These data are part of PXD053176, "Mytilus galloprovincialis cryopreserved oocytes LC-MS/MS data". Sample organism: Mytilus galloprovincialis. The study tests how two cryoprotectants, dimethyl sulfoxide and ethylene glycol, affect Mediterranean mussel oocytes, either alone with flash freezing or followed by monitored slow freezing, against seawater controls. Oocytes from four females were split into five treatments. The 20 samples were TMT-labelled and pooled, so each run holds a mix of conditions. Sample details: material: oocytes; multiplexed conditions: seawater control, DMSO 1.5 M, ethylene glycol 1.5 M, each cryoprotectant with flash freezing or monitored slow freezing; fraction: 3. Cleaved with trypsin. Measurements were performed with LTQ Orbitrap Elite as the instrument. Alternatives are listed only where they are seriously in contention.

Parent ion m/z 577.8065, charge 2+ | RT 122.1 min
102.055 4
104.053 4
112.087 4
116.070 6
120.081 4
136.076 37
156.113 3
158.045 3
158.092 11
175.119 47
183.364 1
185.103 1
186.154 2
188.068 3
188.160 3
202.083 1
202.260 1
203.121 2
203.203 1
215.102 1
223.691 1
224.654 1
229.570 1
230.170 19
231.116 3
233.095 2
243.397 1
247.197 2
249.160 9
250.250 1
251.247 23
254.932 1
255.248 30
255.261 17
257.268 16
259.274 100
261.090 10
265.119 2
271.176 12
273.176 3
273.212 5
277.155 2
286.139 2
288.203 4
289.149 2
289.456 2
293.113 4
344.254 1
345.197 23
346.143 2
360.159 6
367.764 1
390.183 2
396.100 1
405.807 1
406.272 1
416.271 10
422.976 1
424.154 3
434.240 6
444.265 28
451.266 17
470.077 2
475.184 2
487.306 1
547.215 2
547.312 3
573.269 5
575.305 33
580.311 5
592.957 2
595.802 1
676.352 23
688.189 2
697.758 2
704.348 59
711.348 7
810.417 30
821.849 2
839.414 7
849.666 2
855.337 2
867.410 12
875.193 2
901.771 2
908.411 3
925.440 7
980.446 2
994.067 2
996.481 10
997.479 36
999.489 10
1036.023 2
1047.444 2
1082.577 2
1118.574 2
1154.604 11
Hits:
  [+229.1629]-DVMEYLR, probability 99%
Calculated mass: 1153.6004 Da; Explained intensity: 56%; Bond coverage: 6 of 6; Taxon: Mytilus galloprovincialis; Precursor neutral mass: 1153.598 Da; Residues whose order the peaks leave open: none
Matched peaks: imm. E = 102.055 | imm. M = 104.053 | imm. R-NH3 = 112.087 | imm. Y = 136.076 | y1-NH3+ = 158.092 | y1+ = 175.119 | int. VM-CO = 203.121 | intact tag = 230.170 | int. VM = 231.116 | int. ME-CO = 233.095 | int. YL-CO = 249.160 | int. ME = 261.090 | int. EY-CO = 265.119 | y2-NH3+ = 271.176 | int. YL = 277.155 | y2+ = 288.203 | int. EY = 293.113 | b1+ = 345.197 | int. VME = 360.159 | a2+ = 416.271 | int. MEY = 424.154 | y3-NH3+ = 434.240 | b2+ = 444.265 | y3+ = 451.266 | a3+ = 547.312 | b3+ = 575.305 | y4+ = 580.311 | a4+ = 676.352 | b4+ = 704.348 | y5+ = 711.348 | y6+ = 810.417 | a5+ = 839.414 | b5+ = 867.410 | precursor+ = 1154.604